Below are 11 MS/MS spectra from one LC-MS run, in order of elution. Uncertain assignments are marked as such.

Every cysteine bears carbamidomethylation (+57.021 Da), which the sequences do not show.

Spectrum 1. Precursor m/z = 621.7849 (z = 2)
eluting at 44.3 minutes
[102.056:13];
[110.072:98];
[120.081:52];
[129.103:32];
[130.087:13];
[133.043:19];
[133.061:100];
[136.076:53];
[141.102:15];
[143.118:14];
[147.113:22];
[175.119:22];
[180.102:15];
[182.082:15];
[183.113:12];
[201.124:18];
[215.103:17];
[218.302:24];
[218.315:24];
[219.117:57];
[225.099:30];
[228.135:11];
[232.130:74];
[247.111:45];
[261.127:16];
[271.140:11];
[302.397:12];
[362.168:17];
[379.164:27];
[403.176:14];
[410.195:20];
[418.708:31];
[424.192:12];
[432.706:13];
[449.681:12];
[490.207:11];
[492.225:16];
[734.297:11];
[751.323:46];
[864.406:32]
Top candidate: CK(+114.04)SNFIM(+15.99)VN
Match probability: 99%
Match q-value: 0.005
Organism: Homo sapiens
Peak assignments: {"120.081": "imm. F", "133.043": "a1", "133.061": "y1", "215.103": "y2-NH3", "232.130": "y2", "379.164": "y3", "403.176": "b2", "424.192": "b6-NH3 2+", "432.706": "b6 2+", "490.207": "b3", "734.297": "b5-NH3", "751.323": "b5", "864.406": "b6"}

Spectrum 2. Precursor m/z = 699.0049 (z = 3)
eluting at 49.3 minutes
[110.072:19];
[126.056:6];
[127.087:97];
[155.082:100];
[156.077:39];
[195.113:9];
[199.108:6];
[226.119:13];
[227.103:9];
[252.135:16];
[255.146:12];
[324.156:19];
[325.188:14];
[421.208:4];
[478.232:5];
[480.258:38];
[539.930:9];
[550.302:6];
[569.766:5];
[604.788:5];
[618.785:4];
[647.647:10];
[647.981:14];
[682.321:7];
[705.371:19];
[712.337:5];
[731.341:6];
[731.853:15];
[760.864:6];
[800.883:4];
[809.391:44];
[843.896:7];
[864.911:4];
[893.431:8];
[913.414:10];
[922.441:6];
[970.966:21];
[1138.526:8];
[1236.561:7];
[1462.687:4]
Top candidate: GPPPEPPGGLCHGHPQPQVH
Match probability: 90%
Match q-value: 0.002
Organism: Homo sapiens
Peak assignments: {"110.072": "imm. H", "127.087": "a2", "155.082": "b2", "156.077": "y1", "195.113": "int. PP", "199.108": "int. PE-CO", "226.119": "int. PQ", "227.103": "int. PE", "252.135": "b3", "255.146": "y2", "324.156": "int. PPE", "325.188": "int. PQV", "421.208": "int. PPPE", "478.232": "b5", "480.258": "y4", "550.302": "int. PQPQV", "647.647": "y18 3+", "647.981": "y18 3+ 13C", "705.371": "y6", "712.337": "y13 2+", "760.864": "y14 2+", "800.883": "y15-NH3 2+", "809.391": "y15 2+", "864.911": "y16-H2O 2+", "922.441": "y17 2+", "970.966": "y18 2+"}

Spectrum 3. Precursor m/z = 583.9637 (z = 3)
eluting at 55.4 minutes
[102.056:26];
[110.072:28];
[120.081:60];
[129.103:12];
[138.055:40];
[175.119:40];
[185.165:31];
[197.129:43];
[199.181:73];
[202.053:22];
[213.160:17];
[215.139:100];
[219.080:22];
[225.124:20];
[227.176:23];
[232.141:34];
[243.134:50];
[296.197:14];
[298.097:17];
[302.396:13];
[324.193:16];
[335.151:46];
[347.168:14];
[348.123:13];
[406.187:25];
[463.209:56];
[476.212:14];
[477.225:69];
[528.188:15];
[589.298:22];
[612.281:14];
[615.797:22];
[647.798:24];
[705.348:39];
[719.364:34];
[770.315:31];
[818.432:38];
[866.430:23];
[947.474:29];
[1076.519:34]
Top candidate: ELVIAM(+15.99)EELK(+114.04)QCR isolated at M+1
Match probability: 99%
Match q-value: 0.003
Organism: Homo sapiens
Peak assignments: {"102.056": "a1", "175.119": "y1", "185.165": "int. LV-CO", "213.160": "int. LV", "215.139": "a2", "219.080": "int. AM(+15.99)", "225.124": "b2-H2O", "243.134": "b2", "324.193": "b3-H2O", "335.151": "y2", "348.123": "int. AM(+15.99)E", "463.209": "y3", "612.281": "y8 2+", "615.797": "y9-CH4SO 2+", "647.798": "y9 2+", "705.348": "y4", "818.432": "y5", "947.474": "y6", "1076.519": "y7"}

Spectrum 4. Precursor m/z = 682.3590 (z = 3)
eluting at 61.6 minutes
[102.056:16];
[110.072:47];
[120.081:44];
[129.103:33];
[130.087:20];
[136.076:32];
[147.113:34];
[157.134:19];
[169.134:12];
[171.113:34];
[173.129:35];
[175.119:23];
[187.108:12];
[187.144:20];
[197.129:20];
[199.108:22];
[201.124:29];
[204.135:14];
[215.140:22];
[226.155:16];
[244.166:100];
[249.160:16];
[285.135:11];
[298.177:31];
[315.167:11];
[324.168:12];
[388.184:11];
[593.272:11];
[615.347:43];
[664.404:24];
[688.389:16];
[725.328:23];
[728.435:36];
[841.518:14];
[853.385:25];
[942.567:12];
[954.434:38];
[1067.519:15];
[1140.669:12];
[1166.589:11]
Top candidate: M(+15.99)K(+114.04)TFHEPTTILGNSLPK isolated at M+1
Match probability: 90%
Alternatives: MK(+114.04)TFH(+15.99)EPTTILGNSLPK isolated at M+1 (10%)
Too few site-determining ions to place the modification firmly.
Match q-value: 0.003
Organism: Homo sapiens
Peak assignments (first sequence): {"102.056": "imm. E", "110.072": "imm. H", "120.081": "imm. F", "129.103": "y1-H2O", "130.087": "y1-NH3", "147.113": "y1", "226.155": "y2-H2O", "244.166": "y2", "298.177": "int. SLP", "315.167": "int. NSL", "388.184": "b5 2+", "593.272": "b9-H2O 2+", "615.347": "y6", "728.435": "y7", "841.518": "y8", "942.567": "y9", "1140.669": "y11"}

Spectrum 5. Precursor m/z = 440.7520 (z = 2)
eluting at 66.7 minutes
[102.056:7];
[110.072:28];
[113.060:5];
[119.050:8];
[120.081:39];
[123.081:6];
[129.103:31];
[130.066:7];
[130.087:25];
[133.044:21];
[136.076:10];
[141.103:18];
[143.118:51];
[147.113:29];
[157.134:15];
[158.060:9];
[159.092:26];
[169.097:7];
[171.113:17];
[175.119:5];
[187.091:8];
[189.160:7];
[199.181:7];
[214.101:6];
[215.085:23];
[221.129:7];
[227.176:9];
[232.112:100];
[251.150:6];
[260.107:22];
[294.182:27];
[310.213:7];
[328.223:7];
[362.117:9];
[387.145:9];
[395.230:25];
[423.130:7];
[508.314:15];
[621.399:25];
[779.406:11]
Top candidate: CVILTFK
Match probability: 99%
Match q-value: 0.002
Organism: Homo sapiens
Peak assignments: {"120.081": "imm. F", "129.103": "y1-H2O", "130.087": "y1-NH3", "133.044": "a1", "147.113": "y1", "199.181": "int. IL-CO", "227.176": "int. IL", "232.112": "a2", "260.107": "b2", "294.182": "y2", "310.213": "int. ILT-H2O", "328.223": "int. ILT", "395.230": "y3", "508.314": "y4", "621.399": "y5"}

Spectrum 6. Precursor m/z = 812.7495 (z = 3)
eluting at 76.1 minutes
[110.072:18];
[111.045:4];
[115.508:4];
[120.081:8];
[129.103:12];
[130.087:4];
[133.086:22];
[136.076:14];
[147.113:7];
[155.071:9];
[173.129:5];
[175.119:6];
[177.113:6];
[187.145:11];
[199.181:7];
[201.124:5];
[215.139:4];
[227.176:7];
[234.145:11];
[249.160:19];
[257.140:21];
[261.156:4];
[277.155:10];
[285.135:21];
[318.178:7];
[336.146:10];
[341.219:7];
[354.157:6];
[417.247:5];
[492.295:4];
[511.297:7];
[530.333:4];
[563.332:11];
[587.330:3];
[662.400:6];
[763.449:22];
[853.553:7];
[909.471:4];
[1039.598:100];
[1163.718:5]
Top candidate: LLNVEHLSAGCPHVTLQFADSK
Match probability: 60%
Peak assignments: {"110.072": "imm. H", "120.081": "imm. F", "129.103": "y1-H2O", "130.087": "y1-NH3", "147.113": "y1", "199.181": "a2", "227.176": "b2", "234.145": "y2", "341.219": "b3", "909.471": "y8"}

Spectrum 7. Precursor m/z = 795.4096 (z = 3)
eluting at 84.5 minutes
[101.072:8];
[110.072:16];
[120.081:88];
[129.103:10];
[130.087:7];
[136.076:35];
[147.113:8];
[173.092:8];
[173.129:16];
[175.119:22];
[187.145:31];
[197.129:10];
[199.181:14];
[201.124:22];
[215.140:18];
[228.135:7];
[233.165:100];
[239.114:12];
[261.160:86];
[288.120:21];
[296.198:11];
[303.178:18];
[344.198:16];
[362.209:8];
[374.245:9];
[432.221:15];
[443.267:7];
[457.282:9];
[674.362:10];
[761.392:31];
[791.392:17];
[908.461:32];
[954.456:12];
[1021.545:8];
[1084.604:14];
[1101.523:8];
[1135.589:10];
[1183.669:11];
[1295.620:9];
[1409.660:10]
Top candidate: IFLTVTADLNCNLFSK(+114.04)EQR isolated at M+1
Match probability: 99%
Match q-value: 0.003
Organism: Homo sapiens
Peak assignments: {"101.072": "imm. Q", "120.081": "imm. F", "173.092": "int. TA", "173.129": "int. TV-CO", "175.119": "y1", "187.145": "int. LT-CO", "197.129": "int. LT-H2O", "201.124": "int. TV", "215.140": "int. LT", "228.135": "int. LN", "233.165": "a2", "261.160": "b2", "288.120": "int. TAD", "303.178": "y2", "344.198": "int. FLT-H2O", "362.209": "int. FLT", "374.245": "b3", "432.221": "y3", "457.282": "b4-H2O", "674.362": "y4", "761.392": "y5", "908.461": "y6", "1021.545": "y7", "1135.589": "y8", "1295.620": "y9", "1409.660": "y10"}

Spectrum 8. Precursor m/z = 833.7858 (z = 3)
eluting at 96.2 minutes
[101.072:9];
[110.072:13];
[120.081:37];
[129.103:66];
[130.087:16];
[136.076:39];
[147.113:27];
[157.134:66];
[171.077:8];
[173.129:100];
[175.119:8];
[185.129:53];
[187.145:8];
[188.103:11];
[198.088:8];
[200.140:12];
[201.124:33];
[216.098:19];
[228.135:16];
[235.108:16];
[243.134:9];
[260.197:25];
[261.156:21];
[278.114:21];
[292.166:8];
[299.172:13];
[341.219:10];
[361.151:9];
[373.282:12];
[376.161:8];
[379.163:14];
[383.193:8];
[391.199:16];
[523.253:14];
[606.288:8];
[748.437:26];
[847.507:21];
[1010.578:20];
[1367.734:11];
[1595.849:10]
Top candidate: IANTYNLIEVDK(+114.04)YVNNFILK isolated at M+1
Match probability: 98%
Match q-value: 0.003
Organism: Homo sapiens
Peak assignments: {"120.081": "imm. F", "129.103": "y1-H2O", "130.087": "y1-NH3", "136.076": "imm. Y", "147.113": "y1", "157.134": "a2", "185.129": "b2", "187.145": "y3 2+", "188.103": "int. NT-CO", "198.088": "int. NT-H2O", "200.140": "int. NL-CO", "216.098": "int. NT", "228.135": "int. NL", "243.134": "int. IE", "260.197": "y2", "278.114": "int. YN", "299.172": "b3", "341.219": "int. NLI", "361.151": "int. NTY-H2O", "373.282": "y3", "376.161": "int. NNF", "379.163": "int. NTY", "383.193": "b4-NH3", "391.199": "int. YNL", "748.437": "y6", "847.507": "y7", "1010.578": "y8", "1367.734": "y10", "1595.849": "y12"}

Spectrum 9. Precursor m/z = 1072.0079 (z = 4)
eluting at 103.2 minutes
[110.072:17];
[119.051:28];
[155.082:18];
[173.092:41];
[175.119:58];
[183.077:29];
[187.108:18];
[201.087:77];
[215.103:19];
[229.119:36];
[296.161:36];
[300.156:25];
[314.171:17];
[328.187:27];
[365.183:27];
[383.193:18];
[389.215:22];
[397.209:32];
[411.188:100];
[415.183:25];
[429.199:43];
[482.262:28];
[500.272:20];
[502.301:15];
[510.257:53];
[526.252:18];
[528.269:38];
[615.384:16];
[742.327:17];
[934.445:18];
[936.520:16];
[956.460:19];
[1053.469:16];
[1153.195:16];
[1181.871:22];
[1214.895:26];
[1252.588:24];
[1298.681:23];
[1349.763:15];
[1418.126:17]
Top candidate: EALDVIVSLLEEHGQGGNYFEDANSCHSFQSAYLIVDR isolated at M+2
Match probability: 85%
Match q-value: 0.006
Organism: Homo sapiens
Peak assignments: {"110.072": "imm. H", "173.092": "a2", "175.119": "y1", "183.077": "b2-H2O", "187.108": "int. VS", "201.087": "b2", "215.103": "int. DV", "229.119": "int. LD", "296.161": "b3-H2O", "300.156": "int. ALD", "314.171": "b3", "328.187": "int. LDV", "389.215": "y3", "411.188": "b4-H2O", "429.199": "b4", "500.272": "a5", "502.301": "y4", "510.257": "b5-H2O", "528.269": "b5", "615.384": "y5", "934.445": "y16 2+", "936.520": "y8", "1181.871": "y31 3+", "1214.895": "y32 3+", "1252.588": "y33 3+", "1298.681": "y11", "1418.126": "y25 2+"}

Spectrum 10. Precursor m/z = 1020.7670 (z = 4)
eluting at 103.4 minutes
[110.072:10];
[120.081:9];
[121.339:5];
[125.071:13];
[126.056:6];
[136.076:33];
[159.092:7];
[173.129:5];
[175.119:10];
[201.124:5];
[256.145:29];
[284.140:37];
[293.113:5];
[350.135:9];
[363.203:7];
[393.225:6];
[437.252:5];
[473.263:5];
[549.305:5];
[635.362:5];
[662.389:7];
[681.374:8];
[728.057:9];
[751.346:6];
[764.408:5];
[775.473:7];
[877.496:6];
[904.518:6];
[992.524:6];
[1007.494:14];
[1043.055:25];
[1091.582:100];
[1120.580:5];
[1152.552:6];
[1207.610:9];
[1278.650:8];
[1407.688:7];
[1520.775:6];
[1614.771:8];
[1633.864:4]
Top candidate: TVVHPFPVDCYEGLPWPPPASVLLEASINEEK(+114.04)FAR isolated at M+1
Match probability: 99%
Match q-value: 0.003
Organism: Homo sapiens
Peak assignments: {"110.072": "imm. H", "120.081": "imm. F", "136.076": "imm. Y", "159.092": "imm. W", "173.129": "a2", "175.119": "y1", "201.124": "b2", "256.145": "int. PW-CO", "284.140": "int. PW", "293.113": "int. YE", "350.135": "int. YEG", "363.203": "int. PPPA", "393.225": "y3", "437.252": "b4", "549.305": "int. PPPASV", "635.362": "y4", "681.374": "b6", "728.057": "y19 3+", "751.346": "b13 2+", "764.408": "y5", "877.496": "b8", "992.524": "b9", "1007.494": "y7", "1043.055": "y18 2+", "1091.582": "y19 2+", "1120.580": "y8", "1152.552": "b10", "1207.610": "y9", "1278.650": "y10", "1407.688": "y11", "1520.775": "y12", "1614.771": "b14", "1633.864": "y13"}

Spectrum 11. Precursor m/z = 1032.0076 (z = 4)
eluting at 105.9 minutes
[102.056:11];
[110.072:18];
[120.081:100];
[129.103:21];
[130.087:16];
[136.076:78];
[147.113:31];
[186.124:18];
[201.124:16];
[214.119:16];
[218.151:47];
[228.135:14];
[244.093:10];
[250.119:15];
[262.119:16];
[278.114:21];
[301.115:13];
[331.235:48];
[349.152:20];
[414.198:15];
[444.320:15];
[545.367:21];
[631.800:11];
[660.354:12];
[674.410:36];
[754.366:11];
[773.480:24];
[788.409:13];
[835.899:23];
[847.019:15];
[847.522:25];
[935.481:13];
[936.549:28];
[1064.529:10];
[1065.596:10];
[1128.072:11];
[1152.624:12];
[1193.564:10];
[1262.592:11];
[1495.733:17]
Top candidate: VFYHLGAFEESLNYALGAGDLFNVNDNSEYVETIIAK isolated at M+2
Match probability: 95%
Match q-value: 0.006
Organism: Homo sapiens
Peak assignments: {"102.056": "imm. E", "110.072": "imm. H", "120.081": "imm. F", "129.103": "y1-H2O", "130.087": "y1-NH3", "136.076": "imm. Y", "147.113": "y1", "186.124": "int. NV-CO", "201.124": "y2-NH3", "214.119": "int. NV", "218.151": "y2", "228.135": "int. LN", "244.093": "int. AGD", "250.119": "int. NY-CO", "262.119": "int. FN", "278.114": "int. NY", "301.115": "int. GAGD", "331.235": "y3", "349.152": "int. NYA", "444.320": "y4", "545.367": "y5", "631.800": "b11-H2O 2+", "660.354": "b5", "674.410": "y6", "754.366": "b13 2+", "773.480": "y7", "788.409": "b7", "835.899": "b14 2+", "935.481": "b8", "936.549": "y8", "1064.529": "b9", "1065.596": "y9", "1152.624": "y10", "1193.564": "b10", "1262.592": "b11-H2O", "1495.733": "y13"}

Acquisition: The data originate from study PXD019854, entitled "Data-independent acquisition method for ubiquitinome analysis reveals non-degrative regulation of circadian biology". Sample organism: Homo sapiens. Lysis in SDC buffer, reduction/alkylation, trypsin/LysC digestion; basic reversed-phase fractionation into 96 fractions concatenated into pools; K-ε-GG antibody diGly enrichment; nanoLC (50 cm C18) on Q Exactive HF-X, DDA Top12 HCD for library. Recorded for this sample: strain: U2OS; material: cells; treatment: MG132 (proteasome inhibitor); dose: 10 µM; time: 4 h; medium: DMEM with 10% fetal bovine serum; extract: diGly (K-ε-GG) antibody enrichment; fraction: pool P2. The proteins were cleaved with trypsin. Fragmentation type: HCD.